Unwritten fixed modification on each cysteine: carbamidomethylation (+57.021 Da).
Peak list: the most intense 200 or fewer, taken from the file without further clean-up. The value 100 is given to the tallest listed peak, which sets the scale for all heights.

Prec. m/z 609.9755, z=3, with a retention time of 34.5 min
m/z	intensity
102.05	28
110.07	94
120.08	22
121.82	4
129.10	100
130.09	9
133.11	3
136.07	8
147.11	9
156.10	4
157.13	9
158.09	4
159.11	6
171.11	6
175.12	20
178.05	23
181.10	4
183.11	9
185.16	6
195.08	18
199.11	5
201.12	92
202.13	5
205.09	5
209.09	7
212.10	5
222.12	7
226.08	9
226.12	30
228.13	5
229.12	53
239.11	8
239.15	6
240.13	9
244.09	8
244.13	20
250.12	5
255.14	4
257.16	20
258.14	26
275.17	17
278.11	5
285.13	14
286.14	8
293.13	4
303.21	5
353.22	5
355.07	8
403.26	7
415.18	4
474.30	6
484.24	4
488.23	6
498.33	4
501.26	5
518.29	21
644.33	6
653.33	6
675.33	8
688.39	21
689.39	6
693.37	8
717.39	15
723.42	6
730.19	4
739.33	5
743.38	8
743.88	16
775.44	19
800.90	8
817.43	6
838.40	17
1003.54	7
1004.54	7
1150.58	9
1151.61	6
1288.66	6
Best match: VENPTHFSVEGIDKQK
How sure: 0.99
Close rivals: n/a
Calculated monoisotopic mass: 1826.9163 Da | Mass error: -6.3 ppm | Protein match: Large ribosomal subunit protein uL6 (rplF, P46786) | Order taken from the database: V1-E2, P4-T5, H6-F7, S8-V9, G11-I12
Peaks accounted for: 102.05 E immonium, 110.07 H immonium, 120.08 F immonium, 129.10 y1-H2O+, 130.09 y1-NH3+, 147.11 y1+, 171.11 int. GI, 181.10 int. PT-H2O, 199.11 int. PT, 201.12 a2+, 202.13 a2+ isotope, 212.10 int. NP, 226.08 int. EN-H2O, 229.12 b2+, 239.11 int. TH, 244.09 int. EN, 244.13 int. DK, 257.16 y2-H2O+, 258.14 y2-NH3+, 275.17 y2+, 285.13 int. HF, 286.14 int. VEG, 403.26 y3+, 415.18 int. EGID, 501.26 y4-NH3+, 518.29 y4+, 644.33 y11++, 688.39 y6+, 743.38 y13++, 817.43 y7+, 1003.54 y9+, 1004.54 y9+ isotope

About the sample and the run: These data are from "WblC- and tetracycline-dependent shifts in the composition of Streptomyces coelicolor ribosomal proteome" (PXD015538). The material is from Streptomyces coelicolor A3(2). The sample: strain: A3(2); material: 70S ribosome fraction; genotype: wblC deletion mutant; treatment: tetracycline; dose: 0.25 µg/ml; time: 2 h. Digestion was done with trypsin. Recorded with HCD fragmentation (instrument: Q Exactive).